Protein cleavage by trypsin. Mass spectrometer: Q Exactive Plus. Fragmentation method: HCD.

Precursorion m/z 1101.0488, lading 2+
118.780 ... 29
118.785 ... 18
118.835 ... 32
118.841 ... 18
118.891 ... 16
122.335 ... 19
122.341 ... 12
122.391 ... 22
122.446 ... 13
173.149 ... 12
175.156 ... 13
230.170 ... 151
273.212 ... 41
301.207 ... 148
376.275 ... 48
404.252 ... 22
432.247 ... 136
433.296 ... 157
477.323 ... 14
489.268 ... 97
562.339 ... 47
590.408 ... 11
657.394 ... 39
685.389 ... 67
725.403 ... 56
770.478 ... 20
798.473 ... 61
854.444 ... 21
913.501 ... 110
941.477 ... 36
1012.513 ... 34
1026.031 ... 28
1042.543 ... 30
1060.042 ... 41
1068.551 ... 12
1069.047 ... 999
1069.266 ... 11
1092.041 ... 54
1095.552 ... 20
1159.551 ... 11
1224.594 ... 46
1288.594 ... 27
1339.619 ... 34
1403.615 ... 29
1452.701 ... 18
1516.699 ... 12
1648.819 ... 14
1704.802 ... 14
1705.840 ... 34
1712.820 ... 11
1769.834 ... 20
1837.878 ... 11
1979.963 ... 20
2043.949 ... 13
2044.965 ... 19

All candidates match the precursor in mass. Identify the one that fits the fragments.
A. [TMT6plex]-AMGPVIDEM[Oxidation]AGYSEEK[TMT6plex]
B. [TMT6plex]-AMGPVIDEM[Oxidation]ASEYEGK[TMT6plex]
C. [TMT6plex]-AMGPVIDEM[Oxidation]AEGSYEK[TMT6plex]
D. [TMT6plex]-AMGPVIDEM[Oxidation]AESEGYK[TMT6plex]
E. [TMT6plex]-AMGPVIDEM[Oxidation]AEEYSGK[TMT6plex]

Option B.

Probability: 0.99
Peak identities: 376.28 (y1); 433.30 (y2); 562.34 (y3); 725.40 (y4); 854.44 (y5); 941.48 (y6); 1012.51 (y7); 1159.55 (y8); 1288.59 (y9); 1403.62 (y10); 1516.70 (y11); 1712.82 (y13); 1769.83 (y14); 301.21 (b1); 432.25 (b2); 489.27 (b3); 685.39 (b5); 798.47 (b6); 913.50 (b7); 1042.54 (b8); 1095.55 (y8-64); 1224.59 (y9-64); 1339.62 (y10-64); 1452.70 (y11-64); 1648.82 (y13-64); 1705.84 (y14-64); 1704.80 (b14-64); 273.21 (a1); 404.25 (a2); 657.39 (a5); 770.48 (a6); 1069.05 (p-64^2+); 1092.04 (p-18^2+); 230.17 (tag ion)